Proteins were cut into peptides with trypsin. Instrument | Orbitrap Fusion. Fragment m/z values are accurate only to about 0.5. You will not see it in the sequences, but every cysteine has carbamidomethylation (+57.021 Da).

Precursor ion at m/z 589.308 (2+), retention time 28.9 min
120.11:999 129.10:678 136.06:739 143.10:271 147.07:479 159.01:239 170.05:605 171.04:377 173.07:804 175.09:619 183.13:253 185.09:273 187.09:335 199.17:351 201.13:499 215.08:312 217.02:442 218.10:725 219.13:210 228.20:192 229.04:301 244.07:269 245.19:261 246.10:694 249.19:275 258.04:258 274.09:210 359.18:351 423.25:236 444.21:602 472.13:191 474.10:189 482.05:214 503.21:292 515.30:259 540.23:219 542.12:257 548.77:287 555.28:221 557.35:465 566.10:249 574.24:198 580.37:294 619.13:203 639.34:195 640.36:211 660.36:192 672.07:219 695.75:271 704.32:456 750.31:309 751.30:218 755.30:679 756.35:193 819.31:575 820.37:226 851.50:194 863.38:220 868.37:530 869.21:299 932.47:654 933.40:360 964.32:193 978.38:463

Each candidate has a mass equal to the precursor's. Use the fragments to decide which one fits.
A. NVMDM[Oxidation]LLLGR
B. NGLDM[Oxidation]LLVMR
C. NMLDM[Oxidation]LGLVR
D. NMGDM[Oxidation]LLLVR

Selected: C, NMLDM[Oxidation]LGLVR.

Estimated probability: 0.99
Ion assignments:
175.09 y1
274.09 y2
444.21 y4
557.35 y5
704.32 y6
819.31 y7
932.47 y8
246.10 b2
359.18 b3
474.10 b4
229.04 b2-NH3
218.10 a2
580.37 parent-H2O(2+)
820.37 y7 13C
933.40 y8 13C